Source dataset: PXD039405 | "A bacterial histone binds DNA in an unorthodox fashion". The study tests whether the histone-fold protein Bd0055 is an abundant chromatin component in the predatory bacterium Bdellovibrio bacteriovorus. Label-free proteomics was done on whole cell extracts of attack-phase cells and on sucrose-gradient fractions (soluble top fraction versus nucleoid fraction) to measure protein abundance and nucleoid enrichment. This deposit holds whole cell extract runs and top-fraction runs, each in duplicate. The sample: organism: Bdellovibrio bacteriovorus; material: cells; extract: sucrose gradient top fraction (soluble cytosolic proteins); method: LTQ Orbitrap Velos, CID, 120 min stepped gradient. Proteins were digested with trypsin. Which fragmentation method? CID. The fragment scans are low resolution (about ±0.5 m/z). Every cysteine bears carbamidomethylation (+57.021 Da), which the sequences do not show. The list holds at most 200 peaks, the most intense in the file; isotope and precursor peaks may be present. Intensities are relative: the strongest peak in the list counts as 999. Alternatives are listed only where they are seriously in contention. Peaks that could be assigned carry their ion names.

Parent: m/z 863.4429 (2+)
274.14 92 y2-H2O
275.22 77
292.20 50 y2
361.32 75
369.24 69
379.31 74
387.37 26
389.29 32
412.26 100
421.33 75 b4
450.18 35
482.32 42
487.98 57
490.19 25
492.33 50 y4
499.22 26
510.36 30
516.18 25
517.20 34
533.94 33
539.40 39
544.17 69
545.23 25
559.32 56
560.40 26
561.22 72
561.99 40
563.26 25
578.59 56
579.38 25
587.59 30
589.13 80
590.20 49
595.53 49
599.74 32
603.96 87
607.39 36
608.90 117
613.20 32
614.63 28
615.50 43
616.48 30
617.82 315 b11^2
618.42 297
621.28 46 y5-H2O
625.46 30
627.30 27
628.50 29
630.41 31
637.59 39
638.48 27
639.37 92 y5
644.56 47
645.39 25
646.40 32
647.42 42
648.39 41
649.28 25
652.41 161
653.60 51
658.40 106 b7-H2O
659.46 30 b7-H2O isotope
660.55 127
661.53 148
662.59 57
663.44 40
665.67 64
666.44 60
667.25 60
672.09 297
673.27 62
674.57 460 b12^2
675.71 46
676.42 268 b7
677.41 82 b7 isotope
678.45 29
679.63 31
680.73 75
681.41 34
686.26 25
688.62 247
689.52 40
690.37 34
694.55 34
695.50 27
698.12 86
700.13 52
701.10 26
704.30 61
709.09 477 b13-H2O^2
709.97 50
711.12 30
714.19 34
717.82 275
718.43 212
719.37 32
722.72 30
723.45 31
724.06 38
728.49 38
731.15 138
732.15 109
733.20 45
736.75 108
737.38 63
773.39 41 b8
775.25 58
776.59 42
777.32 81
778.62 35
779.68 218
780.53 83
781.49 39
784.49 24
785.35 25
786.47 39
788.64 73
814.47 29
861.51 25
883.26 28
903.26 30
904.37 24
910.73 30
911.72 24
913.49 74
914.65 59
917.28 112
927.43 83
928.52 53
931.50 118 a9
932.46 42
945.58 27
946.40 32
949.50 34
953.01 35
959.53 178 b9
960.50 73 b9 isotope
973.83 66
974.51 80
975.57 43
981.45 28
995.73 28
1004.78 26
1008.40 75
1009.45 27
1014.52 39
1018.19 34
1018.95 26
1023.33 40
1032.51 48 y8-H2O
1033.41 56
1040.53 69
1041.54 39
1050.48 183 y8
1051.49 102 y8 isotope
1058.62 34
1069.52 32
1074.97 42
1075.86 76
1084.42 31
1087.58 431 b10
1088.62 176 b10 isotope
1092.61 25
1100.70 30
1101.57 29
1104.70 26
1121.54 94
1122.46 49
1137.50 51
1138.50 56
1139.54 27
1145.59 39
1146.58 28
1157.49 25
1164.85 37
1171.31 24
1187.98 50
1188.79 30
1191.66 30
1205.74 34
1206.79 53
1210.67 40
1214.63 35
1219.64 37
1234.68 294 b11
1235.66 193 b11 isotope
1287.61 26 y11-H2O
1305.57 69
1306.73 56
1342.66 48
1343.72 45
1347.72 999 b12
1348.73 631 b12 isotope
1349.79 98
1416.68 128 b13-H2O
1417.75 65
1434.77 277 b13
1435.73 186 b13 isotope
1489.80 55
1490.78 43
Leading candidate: LLGHPASPWQFISWS (confidence 0.99)
Modified residues: none
Precursor error: +2.2 ppm
Intensity explained: 40%
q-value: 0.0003
Protein match: DUF1266 domain-containing protein (B9G79_02885, A0A1Z3N541)
Location: 242-256
Neutral mass: 1724.871 Da
Stretches of unproven order: L1-H4, P5-S7, W14-S15